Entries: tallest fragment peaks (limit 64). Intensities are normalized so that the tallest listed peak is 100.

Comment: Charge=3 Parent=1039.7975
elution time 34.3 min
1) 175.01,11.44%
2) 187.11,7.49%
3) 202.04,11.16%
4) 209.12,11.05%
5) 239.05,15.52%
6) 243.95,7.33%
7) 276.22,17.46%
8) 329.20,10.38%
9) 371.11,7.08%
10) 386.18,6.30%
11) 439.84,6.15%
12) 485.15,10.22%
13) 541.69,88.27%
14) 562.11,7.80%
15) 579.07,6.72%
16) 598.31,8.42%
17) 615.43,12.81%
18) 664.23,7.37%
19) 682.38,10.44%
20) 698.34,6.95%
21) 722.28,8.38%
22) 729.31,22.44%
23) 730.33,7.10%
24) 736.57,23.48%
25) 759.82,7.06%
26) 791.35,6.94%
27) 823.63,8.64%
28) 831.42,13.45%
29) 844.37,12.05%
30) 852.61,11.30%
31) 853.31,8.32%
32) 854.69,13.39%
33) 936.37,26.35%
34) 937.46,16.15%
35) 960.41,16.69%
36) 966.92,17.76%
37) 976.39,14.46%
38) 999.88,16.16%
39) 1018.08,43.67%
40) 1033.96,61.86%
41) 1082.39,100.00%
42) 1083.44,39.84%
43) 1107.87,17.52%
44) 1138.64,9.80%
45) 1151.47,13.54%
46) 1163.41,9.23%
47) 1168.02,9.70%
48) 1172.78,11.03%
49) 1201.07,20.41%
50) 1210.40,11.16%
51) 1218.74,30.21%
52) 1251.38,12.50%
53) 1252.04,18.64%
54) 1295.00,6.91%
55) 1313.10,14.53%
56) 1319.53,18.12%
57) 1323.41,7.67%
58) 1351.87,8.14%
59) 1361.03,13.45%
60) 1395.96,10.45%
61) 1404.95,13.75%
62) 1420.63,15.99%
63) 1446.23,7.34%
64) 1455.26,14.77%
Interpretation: VDNSSLTGESEPQTRSPDC[Dioxidation]THDNPLETR
Confidence in the match: very low, 25%
Not ruled out: none found
Neutral mass: 3116.371 Da
Assignments:
| m/z | ion |
|---|---|
| 1082.39 | y9+ |
| 541.69 | y9++ |
| 1033.96 | prec-H2O+++ |
| 1018.08 | b19++ |
| 1083.44 | y9+ isotope |
| 729.31 | y6+ |
| 1201.07 | y21++ |
| 1107.87 | y19++ |
| 276.22 | y2+ |
| 999.88 | y17++ |
| 615.43 | y5+ |
| 1251.38 | y22++ |
| 844.37 | y7+ |
| 175.01 | y1+ |
| 1172.78 | y20++ |
| 329.20 | b3+ |
| 485.15 | b5-H2O+ |
| 1163.41 | y20-H2O++ |
| 598.31 | y5-NH3+ or b6-H2O+ |
| 1351.87 | y24++ |
| 187.11 | a2+ |
| 730.33 | y6+ isotope |

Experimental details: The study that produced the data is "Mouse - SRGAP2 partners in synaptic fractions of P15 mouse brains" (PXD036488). Species sampled: Mus musculus. Sample details: strain: Swiss; material: brain synaptic membrane fraction; time: postnatal day 15; extract: co-immunoprecipitation, on-bead tryptic digest. Digestion: trypsin. Spectra were recorded on Orbitrap Fusion using HCD fragmentation. Fragments were measured at unit resolution, so match them within 0.5 m/z.